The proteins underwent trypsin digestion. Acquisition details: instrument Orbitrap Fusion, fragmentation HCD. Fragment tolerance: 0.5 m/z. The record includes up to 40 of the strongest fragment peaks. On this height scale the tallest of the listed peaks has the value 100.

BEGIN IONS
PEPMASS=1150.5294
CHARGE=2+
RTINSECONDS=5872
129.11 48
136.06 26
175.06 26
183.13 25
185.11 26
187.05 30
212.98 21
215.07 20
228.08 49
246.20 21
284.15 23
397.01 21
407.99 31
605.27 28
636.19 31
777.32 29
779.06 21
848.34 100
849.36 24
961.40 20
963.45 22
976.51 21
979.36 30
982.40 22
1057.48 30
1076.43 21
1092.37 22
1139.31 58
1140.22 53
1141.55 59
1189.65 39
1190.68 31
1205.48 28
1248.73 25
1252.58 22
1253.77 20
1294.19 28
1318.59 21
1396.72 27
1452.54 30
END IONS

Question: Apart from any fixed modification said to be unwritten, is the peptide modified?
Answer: Modifications to report: none.

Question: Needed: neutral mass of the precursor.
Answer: Using (m/z − 1.00728) × 2, the mass is 2299.044 Da.

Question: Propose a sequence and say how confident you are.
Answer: WPLAHMMDLLEDPDFNEAR
Chance of being right: 0.99
Next best: none

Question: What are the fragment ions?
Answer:
  175.06 y1+
  228.08 y2-H2O+
  246.20 y2+
  284.15 b2+
  605.27 b5+
  636.19 y5+
  848.34 y7+
  963.45 y8+
  982.40 b8+
  1057.48 y18++
  1092.37 y9+
  1141.55 p-H2O++
  1205.48 y10+
  1318.59 y11+
  1452.54 b12+